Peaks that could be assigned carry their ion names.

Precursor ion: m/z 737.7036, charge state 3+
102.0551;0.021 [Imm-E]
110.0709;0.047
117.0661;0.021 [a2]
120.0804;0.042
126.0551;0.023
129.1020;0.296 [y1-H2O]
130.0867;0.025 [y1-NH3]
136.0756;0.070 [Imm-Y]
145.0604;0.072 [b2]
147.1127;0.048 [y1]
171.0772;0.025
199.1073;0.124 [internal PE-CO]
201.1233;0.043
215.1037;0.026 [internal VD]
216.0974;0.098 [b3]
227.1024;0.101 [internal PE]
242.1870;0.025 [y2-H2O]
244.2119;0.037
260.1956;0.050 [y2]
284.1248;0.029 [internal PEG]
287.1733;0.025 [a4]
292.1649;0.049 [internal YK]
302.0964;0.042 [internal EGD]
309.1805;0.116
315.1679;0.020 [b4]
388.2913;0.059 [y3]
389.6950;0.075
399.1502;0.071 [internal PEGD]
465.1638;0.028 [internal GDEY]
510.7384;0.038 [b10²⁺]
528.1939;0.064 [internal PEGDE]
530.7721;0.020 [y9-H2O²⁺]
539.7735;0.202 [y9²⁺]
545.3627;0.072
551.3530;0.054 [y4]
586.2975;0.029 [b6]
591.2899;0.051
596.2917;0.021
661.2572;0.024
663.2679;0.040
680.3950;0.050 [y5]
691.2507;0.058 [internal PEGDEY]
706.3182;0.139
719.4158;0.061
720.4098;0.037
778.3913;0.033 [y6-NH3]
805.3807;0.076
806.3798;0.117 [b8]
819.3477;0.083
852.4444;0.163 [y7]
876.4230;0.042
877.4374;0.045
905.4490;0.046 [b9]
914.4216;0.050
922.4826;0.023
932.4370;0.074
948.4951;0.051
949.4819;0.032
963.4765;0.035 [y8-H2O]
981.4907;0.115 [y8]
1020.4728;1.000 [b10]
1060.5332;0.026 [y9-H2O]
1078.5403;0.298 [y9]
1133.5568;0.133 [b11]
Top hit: SGAVDRGYVDIPEGDEYKLK
Confidence: 99%
PTMs: none | Formula: C97H151N25O34 | Mass error: +1.6 ppm | Bond coverage: 15 of 19

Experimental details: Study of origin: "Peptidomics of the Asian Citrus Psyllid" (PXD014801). Source species: Diaphorina citri. The study develops methods to extract endogenous peptides from the Asian citrus psyllid, the insect vector of the bacteria causing Huanglongbing, and describes its native peptidome with a focus on candidate neuropeptides. Phenol, chloroform/methanol and TCA/acetone extraction methods were compared. Peptides extracted with phenol, chloroform/methanol or TCA/acetone methods, separated by centrifugal ultrafiltration, desalted, and analysed by high-resolution LC-MS/MS on an Orbitrap Fusion Lumos. The peptides under study were measured in the absence of a protease digestion step. Instrument for these spectra: Orbitrap Fusion Lumos.